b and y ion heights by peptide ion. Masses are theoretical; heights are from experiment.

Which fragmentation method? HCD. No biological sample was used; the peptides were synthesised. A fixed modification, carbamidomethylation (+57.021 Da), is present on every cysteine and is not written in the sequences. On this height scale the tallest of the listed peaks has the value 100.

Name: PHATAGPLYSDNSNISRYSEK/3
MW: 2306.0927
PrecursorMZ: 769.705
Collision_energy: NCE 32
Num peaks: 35
147.113 10 y1
235.119 53 b2
276.155 2 y2
306.156 5 b3
316.661 4 b7++
363.187 4 y3
373.203 2 b8++
407.204 2 b4
478.241 3 b5
526.251 2 y4
535.262 9 b6
542.275 2 y9++
599.297 8 y10++
682.352 2 y5
700.326 4 y12++
745.399 10 b8
769.384 100 y6
769.865 34 b15++
781.858 6 y13++
882.468 5 y7
886.926 12 y15++
908.462 4 b9
915.437 13 y16++
950.955 8 y17++
996.511 6 y8
1001.479 19 y18++
1036.998 23 y19++
1083.543 6 y9
1105.527 4 y20++
1110.521 2 b11
1197.586 9 y10
1312.613 7 y11
1399.645 16 y12
1562.708 6 y13
1675.792 3 y14

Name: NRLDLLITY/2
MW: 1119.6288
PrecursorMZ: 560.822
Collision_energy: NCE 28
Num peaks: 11
182.081 39 y1
283.129 100 y2
363.219 6 b6++
396.213 4 y3
419.761 4 b7++
470.285 21 b8++
499.262 6 b4
612.346 16 b5
725.430 63 b6
838.515 80 b7
939.562 15 b8

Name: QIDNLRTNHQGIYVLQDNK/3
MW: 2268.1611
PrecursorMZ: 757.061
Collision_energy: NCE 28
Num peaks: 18
147.113 25 y1
242.150 38 b2
261.156 62 y2
376.183 25 y3
504.241 12 y4
546.781 38 b9++
610.810 62 b10++
617.325 25 y5
639.321 38 b11++
695.863 38 b12++
777.395 25 b13++
826.929 25 b14++
879.457 62 y7
957.003 12 y16++
1005.014 38 b17++
1014.516 100 y17++
1049.563 100 y9
1092.554 25 b9

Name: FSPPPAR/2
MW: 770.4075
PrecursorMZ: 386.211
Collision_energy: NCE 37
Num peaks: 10
175.119 56 y1
220.634 48 y4++
235.108 3 b2
246.156 2 y2
269.161 21 y5++
312.677 3 y6++
343.209 49 y3
440.262 100 y4
537.314 51 y5
624.346 31 y6

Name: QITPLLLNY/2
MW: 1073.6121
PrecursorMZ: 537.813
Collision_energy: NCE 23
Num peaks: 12
182.081 100 y1
242.150 3 b2
296.124 33 y2
343.198 3 b3
409.208 8 y3
522.292 2 y4
553.334 10 b5
666.419 43 b6
732.429 5 y6
779.503 24 b7
833.477 2 y7
893.545 17 b8

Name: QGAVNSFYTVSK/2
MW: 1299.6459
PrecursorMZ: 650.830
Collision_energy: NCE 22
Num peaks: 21
147.113 5 y1
186.087 12 b2
234.145 34 y2
257.124 27 b3
333.213 10 y3
356.193 17 b4
434.261 24 y4
470.236 2 b5
473.237 1 y8++
522.772 9 y9++
558.290 3 y10++
597.324 29 y5
744.393 27 y6
831.425 59 y7
867.400 1 b8
945.468 100 y8
968.447 1 b9
1044.536 34 y9
1067.516 3 b10
1115.573 17 y10
1172.595 10 y11

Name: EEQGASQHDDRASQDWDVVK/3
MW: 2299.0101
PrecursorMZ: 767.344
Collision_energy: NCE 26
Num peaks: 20
147.113 14 y1
246.181 14 y2
259.092 14 b2
345.250 14 y3
387.151 10 b3
602.309 10 y10++
646.356 19 y5
659.823 52 y11++
717.336 14 y12++
785.866 33 y13++
827.838 14 b15++
849.895 5 y14++
893.411 57 y15++
928.930 19 y16++
957.440 100 y17++
978.391 29 b17++
982.386 5 b9
1021.470 38 y18++
1027.925 19 b18++
1077.460 14 b19++

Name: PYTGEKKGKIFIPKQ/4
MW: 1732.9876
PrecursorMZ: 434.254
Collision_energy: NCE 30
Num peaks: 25
147.076 24 y1
186.616 9 y3++
261.123 28 b2
275.171 27 y2
362.171 10 b3
372.224 100 y3
373.234 18 y6++
396.261 11 y10+++
417.236 14 b11+++
454.931 18 b12+++
458.282 5 y12+++
485.308 15 y4
487.282 5 b13+++
491.964 21 y13+++
495.274 16 b9++
529.840 12 y9++
546.319 24 y14+++
548.235 7 b5
551.816 15 b10++
625.351 16 b11++
632.377 10 y5
681.893 18 b12++
686.919 10 y12++
737.443 14 y13++
1102.625 5 b10

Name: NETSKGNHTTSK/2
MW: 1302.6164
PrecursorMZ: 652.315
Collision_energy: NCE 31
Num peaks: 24
147.113 100 y1
234.145 49 y2
244.093 89 b2
335.193 43 y3
345.140 26 b3
434.699 7 b8++
436.240 38 y4
480.249 15 y9++
485.223 13 b9++
530.773 79 y10++
535.747 8 b10++
573.299 16 y5
579.263 20 b11++
595.294 30 y11++
617.289 10 b6
687.342 15 y6
731.332 10 b7
744.363 92 y7
868.391 23 b8
872.458 39 y8
959.490 62 y9
969.438 13 b9
1060.538 66 y10
1070.486 11 b10

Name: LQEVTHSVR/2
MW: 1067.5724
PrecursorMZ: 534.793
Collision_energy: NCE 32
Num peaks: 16
175.119 7 y1
242.150 43 b2
249.643 1 y4++
274.187 2 y2
300.167 4 y5++
349.701 3 y6++
361.219 13 y3
371.193 20 b3
414.222 8 y7++
478.251 15 y8++
498.278 17 y4
599.326 41 y5
698.394 35 y6
708.367 1 b6
827.437 100 y7
955.496 7 y8

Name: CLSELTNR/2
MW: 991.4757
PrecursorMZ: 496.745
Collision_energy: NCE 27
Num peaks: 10
175.119 3 y1
274.122 23 b2
289.162 3 y2
361.154 7 b3
390.210 12 y3
490.197 2 b4
503.294 17 y4
632.336 14 y5
719.368 100 y6
832.452 6 y7

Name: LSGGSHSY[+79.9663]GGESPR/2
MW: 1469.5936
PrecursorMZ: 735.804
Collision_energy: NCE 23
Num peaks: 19
175.119 2 y1
272.172 18 y2
359.204 29 y3
402.198 3 b5
535.209 26 y9++
539.257 23 b6
578.725 16 y10++
602.289 12 y6
607.235 18 y11++
626.289 11 b7
635.746 100 y12++
679.262 36 y13++
845.319 12 y7
869.319 8 b8
932.351 37 y8
1069.410 9 y9
1112.404 21 b11
1156.442 3 y10
1199.437 11 b12

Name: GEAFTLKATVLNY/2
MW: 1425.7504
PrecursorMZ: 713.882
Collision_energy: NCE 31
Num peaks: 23
182.081 66 y1
187.071 92 b2
258.108 82 b3
296.124 100 y2
405.177 9 b4
409.208 16 y3
460.248 3 b9++
506.225 13 b5
508.277 2 y4
509.782 4 b10++
619.309 18 b6
623.346 2 b12++
747.404 7 b7
808.456 15 y7
818.441 20 b8
919.488 24 b9
921.540 9 y8
1018.557 30 b10
1022.588 16 y9
1131.641 21 b11
1169.656 6 y10
1240.694 3 y11
1245.684 5 b12

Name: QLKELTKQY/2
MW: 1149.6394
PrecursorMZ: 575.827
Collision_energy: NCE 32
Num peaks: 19
182.081 43 y1
242.150 39 b2
310.140 79 y2
370.245 7 b3
421.261 48 b7++
438.235 52 y3
455.256 38 y7++
485.290 52 b8++
499.287 23 b4
511.798 12 y8++
539.282 36 y4
612.372 25 b5
652.366 36 y5
713.419 34 b6
781.409 48 y6
841.514 45 b7
909.504 100 y7
969.573 7 b8
1022.588 9 y8